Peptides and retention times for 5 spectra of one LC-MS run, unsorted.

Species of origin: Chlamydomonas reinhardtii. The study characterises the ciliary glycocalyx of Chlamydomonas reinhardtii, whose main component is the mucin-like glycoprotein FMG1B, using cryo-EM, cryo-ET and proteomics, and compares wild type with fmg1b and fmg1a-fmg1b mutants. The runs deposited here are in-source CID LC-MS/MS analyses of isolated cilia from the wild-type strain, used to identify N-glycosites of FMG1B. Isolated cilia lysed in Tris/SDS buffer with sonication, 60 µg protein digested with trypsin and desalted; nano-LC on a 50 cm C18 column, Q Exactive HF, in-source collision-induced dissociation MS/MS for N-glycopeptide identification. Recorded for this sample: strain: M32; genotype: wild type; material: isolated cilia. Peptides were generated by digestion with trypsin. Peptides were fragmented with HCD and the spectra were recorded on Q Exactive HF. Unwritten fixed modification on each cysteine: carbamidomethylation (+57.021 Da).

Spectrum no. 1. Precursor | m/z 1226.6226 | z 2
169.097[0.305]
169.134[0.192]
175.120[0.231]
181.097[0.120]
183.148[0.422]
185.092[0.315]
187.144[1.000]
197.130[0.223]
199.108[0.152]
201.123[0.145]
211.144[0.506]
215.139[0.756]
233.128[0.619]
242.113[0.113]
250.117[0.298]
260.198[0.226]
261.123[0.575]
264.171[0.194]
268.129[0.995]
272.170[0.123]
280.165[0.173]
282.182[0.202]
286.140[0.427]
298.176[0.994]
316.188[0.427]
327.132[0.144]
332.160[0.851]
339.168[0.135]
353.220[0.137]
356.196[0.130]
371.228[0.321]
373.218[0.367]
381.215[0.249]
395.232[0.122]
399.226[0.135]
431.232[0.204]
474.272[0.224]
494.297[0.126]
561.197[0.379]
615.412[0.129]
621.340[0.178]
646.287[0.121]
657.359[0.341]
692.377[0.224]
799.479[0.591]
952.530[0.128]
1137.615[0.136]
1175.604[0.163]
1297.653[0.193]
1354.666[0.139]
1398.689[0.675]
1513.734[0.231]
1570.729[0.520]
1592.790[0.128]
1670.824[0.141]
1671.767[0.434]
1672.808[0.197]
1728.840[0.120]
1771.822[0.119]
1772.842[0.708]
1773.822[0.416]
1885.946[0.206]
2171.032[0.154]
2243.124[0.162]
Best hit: LPAPSTITTGN[+0.9840]TCANFLAFTPTR
Confidence in the match: 0.99
Other candidates: none close
Explained peaks: y1+ (175.120) | a2+ (183.148) | b2+ (211.144) | b3-H2O+ (264.171) | internal-PST-H2O (268.129) | b3+ (282.182) | internal-PST (286.140) | internal-TIT-H2O (298.176) | internal-TIT (316.188) | y3-NH3+ (356.196) | y3+ (373.218) | internal-PSTI (399.226) | y4+ (474.272) | y5+ (621.340) | y6+ (692.377) | y8+ (952.530) | y10+ (1137.615) | y11+ (1297.653) | y12+ (1398.689) | y13+ (1513.734) | y14+ (1570.729) | y15+ (1671.767) | y16+ (1772.842) | y17+ (1885.946) | y20+ (2171.032)
tR = 150.7 min

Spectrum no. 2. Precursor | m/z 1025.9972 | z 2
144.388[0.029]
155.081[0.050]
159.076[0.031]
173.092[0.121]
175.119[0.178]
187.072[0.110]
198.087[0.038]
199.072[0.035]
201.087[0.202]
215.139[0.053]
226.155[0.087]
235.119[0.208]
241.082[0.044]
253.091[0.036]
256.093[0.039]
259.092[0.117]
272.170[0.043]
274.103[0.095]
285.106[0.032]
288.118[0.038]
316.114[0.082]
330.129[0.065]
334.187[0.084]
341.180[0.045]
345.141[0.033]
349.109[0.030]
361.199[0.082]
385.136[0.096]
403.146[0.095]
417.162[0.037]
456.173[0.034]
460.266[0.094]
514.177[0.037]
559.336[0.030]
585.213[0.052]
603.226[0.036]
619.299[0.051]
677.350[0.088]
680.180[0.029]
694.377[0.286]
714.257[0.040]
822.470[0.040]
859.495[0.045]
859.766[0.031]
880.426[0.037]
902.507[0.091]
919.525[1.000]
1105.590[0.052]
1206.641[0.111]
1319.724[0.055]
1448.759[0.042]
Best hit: AEESGEEITADPKPHVWR
Confidence in the match: 0.99
Other candidates: none close
Explained peaks: internal-GE-CO (159.076) | a2+ (173.092) | y1+ (175.119) | internal-GE (187.072) | b2+ (201.087) | internal-IT (215.139) | internal-PK (226.155) | internal-PH (235.119) | internal-EE-H2O (241.082) | internal-ESG-H2O (256.093) | internal-EE (259.092) | internal-ESG (274.103) | internal-TAD (288.118) | internal-GEE (316.114) | b3+ (330.129) | internal-PHV (334.187) | internal-DPK (341.180) | y2+ (361.199) | internal-EESG (403.146) | b4+ (417.162) | b5-H2O+ (456.173) | y3+ (460.266) | internal-PKPHV (559.336) | b6-H2O+ (585.213) | b6+ (603.226) | y5-NH3+ (677.350) | y5+ (694.377) | b7-H2O+ (714.257) | y6+ (822.470) | y7-NH3+ (902.507) | y7+ (919.525) | y9+ (1105.590) | y10+ (1206.641) | y11+ (1319.724) | y12+ (1448.759)
tR = 99.9 min

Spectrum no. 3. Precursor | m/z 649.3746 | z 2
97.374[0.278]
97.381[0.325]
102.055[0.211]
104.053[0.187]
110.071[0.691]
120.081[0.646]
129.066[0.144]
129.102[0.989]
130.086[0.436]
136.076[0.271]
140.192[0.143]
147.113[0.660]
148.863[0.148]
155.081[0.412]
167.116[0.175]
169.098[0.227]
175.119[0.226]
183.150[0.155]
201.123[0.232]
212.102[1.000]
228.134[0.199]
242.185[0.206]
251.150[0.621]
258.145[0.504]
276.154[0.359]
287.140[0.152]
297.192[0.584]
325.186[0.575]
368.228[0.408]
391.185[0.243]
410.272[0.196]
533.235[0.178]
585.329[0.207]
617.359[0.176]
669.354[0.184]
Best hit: PGGLLKDLLDEK
Confidence in the match: 0.99
Other candidates: none close
Explained peaks: E immonium (102.055) | y1-H2O+ (129.102) | y1-NH3+ (130.086) | y1+ (147.113) | b2+ (155.081) | b3+ (212.102) | internal-GGL (228.134) | y2-H2O+ (258.145) | y2+ (276.154) | a4+ (297.192) | b4+ (325.186) | y3+ (391.185)
tR = 150.9 min

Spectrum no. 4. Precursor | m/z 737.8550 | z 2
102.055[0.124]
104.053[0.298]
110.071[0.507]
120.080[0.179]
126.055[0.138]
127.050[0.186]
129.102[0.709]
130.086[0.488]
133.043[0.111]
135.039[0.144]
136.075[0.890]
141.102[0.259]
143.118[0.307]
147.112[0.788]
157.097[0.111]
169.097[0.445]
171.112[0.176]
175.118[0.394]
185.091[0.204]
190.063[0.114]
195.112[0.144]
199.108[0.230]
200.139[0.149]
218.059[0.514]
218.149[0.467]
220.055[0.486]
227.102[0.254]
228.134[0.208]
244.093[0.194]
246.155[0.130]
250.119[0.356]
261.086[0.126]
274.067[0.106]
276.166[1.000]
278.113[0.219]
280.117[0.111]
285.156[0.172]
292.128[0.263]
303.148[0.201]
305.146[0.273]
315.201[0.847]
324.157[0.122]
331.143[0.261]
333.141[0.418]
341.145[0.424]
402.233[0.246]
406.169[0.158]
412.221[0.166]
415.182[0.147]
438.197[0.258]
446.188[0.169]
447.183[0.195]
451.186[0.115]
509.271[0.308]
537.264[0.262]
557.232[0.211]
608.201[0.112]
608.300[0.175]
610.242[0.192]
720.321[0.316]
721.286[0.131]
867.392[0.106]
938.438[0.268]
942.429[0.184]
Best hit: PPENVAYGNMSPAK
Confidence in the match: 0.99
Other candidates: none close
Explained peaks: E immonium (102.055) | M immonium (104.053) | y1-H2O+ (129.102) | y1-NH3+ (130.086) | Y immonium (136.075) | y1+ (147.112) | b2+ (195.112) | y2-H2O+ (200.139) | y2+ (218.149) | internal-NVA (285.156) | internal-AYG (292.128) | y3+ (315.201) | b3+ (324.157) | internal-PEN (341.145) | y4+ (402.233) | internal-AYGN (406.169) | b4+ (438.197) | a5+ (509.271) | b5+ (537.264) | b6+ (608.300) | y9+ (938.438) | b9+ (942.429)
tR = 113.1 min

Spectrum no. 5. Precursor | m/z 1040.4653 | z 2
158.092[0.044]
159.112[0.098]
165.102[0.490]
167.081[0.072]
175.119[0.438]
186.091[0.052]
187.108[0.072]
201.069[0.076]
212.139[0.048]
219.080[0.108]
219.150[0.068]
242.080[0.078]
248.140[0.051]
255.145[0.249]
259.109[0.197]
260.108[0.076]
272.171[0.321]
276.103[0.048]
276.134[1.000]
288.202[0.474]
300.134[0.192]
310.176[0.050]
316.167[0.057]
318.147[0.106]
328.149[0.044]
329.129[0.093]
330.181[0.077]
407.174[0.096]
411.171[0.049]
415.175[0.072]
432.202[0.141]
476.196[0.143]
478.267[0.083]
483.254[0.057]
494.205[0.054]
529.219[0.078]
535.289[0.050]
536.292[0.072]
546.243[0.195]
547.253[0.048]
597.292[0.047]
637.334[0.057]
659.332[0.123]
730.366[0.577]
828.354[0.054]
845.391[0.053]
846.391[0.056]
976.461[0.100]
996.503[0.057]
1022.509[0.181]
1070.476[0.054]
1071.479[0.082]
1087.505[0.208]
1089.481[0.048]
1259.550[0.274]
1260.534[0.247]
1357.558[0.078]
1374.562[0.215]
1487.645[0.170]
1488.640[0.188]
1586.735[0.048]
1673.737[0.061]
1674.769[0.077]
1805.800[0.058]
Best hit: FQMSVIN[+0.9840]GDQNDAINCPR
Confidence in the match: 0.95
Other candidates: none close
Explained peaks: y1-NH3+ (158.092) | internal-SV-CO (159.112) | y1+ (175.119) | internal-SV (187.108) | internal-MS-H2O (201.069) | internal-MS (219.080) | a2+ (248.140) | y2-NH3+ (255.145) | b2-NH3+ (259.109) | internal-QM (260.108) | y2+ (272.171) | b2+ (276.134) | internal-MSV (318.147) | b3+ (407.174) | y3-NH3+ (415.175) | y3+ (432.202) | b4-H2O+ (476.196) | b4+ (494.205) | y4-NH3+ (529.219) | y4+ (546.243) | y5+ (659.332) | y6+ (730.366) | y7-NH3+ (828.354) | y7+ (845.391) | y7+ isotope (846.391) | y9-NH3+ (1070.476) | y9+ (1087.505) | y11+ (1259.550) | y12-NH3+ (1357.558) | y12+ (1374.562) | y13+ (1487.645) | y13+ isotope (1488.640) | y14+ (1586.735) | y15+ (1673.737)
tR = 107.8 min